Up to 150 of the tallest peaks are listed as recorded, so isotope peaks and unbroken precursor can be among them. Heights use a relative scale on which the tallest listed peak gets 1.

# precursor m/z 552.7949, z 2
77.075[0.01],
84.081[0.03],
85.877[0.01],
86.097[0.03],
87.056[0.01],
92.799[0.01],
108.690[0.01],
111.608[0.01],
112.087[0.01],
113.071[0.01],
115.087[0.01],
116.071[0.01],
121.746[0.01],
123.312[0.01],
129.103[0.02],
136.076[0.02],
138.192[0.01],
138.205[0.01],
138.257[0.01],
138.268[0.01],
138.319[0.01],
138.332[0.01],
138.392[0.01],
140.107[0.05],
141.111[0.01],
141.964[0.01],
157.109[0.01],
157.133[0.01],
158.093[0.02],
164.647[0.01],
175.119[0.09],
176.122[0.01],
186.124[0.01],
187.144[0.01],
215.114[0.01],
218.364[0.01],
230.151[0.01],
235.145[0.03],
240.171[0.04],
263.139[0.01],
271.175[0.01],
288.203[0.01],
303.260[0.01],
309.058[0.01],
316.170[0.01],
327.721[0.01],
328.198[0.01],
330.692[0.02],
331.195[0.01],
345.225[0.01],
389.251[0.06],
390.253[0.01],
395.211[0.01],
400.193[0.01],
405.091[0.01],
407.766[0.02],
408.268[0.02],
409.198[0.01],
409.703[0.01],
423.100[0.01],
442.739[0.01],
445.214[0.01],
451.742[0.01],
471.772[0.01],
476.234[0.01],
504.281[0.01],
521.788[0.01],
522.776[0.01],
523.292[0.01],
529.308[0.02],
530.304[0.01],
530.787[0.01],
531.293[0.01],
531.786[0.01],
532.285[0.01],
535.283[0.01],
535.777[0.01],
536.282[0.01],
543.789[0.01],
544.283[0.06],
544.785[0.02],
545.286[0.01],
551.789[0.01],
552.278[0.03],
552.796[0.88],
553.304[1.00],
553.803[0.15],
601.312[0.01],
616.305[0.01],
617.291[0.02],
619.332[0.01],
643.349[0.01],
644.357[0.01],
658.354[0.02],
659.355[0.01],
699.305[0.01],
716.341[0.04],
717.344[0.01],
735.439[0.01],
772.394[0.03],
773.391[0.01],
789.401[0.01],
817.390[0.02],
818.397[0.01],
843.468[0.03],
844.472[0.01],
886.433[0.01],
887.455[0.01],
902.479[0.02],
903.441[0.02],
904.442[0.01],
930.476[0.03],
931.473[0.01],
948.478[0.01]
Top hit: K(+56.03)MERDTIR
Estimated confidence: good
Modifications: propionylation on K1; Chemical formula: C45H81N15O15S; Monoisotopic mass: 1103.5757 Da; Mass error: -0.4 ppm; Matched intensity: 46%; Bond coverage: 6 of 7; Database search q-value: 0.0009; Protein match: Large ribosomal subunit protein mL40 (MRPL40, Q9NQ50); Precursor neutral mass: 1103.575 Da
Ions assigned: 552.80 -> precursor^2+, 175.12 -> y1, 389.25 -> y3, 544.28 -> precursor-17^2+, 716.34 -> b5, 86.10 -> imm(L/I), 772.39 -> y6-17, 930.48 -> b7, 544.79 -> precursor-17^2+ isotope, 330.69 -> y5^2+, 902.48 -> a7, 903.44 -> y7-17, 817.39 -> b6, 158.09 -> y1-17, 717.34 -> b5 isotope, 543.79 -> precursor-18^2+, 157.13 -> a1, 545.29 -> precursor-17^2+ 2nd isotope, 112.09 -> imm(R-17), 390.25 -> y3 isotope, 931.47 -> b7 isotope, 409.20 -> b6^2+, 504.28 -> y4, 904.44 -> y7-17 isotope, 316.17 -> b2, 773.39 -> y6-17 isotope, 818.40 -> b6 isotope, 400.19 -> b6-18^2+, 643.35 -> y5-17, 288.20 -> y2, 176.12 -> y1 isotope, 271.18 -> y2-17, 601.31 -> b4, 157.11 -> y1-18, 331.20 -> y5^2+ isotope, 395.21 -> y6^2+, 445.21 -> b3, 409.70 -> b6^2+ isotope

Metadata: Sampled organism(s): Homo sapiens. Sample details: strain: U2OS; material: cells (histone gel bands from total extract). Digestion of the proteins employed trypsin. Recorded with HCD fragmentation (instrument: Q Exactive HF).